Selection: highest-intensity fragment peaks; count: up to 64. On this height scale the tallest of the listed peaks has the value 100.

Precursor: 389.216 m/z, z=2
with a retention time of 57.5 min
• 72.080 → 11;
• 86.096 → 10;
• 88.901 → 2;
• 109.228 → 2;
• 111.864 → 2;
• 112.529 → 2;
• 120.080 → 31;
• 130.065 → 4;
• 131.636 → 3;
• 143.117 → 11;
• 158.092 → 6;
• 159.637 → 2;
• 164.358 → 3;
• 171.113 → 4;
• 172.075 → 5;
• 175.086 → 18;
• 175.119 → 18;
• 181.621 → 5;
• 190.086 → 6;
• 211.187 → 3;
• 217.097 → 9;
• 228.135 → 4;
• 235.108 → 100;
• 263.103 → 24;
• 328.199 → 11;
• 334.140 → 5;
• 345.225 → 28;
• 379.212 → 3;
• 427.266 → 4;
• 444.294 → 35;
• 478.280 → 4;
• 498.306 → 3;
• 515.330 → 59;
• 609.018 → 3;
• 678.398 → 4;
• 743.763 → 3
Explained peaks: 72.080 immonium V, 86.096 immonium L/I, 120.080 immonium F, 143.117 internal AV-CO, 158.092 y1-NH3+, 171.113 internal AV, 175.119 y1+, 228.135 internal AVG, 235.108 a2+, 263.103 b2+, 328.199 y3-NH3+, 334.140 b3+, 345.225 y3+, 427.266 y4-NH3+, 444.294 y4+, 498.306 y5-NH3+, 515.330 y5+
Rank 1: DFAVGLR (85%)
Molecular formula: C35H56N10O10
Calculated mass: 776.4181 Da
Bond coverage: 4 of 6
Precursor neutral mass: 776.417 Da
Order taken from the database: D1-F2, G5-L6

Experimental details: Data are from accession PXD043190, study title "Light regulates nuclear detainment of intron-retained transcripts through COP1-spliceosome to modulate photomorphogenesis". Source organism: Arabidopsis thaliana. Conditions of this sample: genotype: DCS1 overexpression (YFP tag); treatment: immunoprecipitation bait DCS1 (YFP tag). The protein sample was treated with trypsin for digestion. Data were collected with HCD fragmentation on Orbitrap Fusion.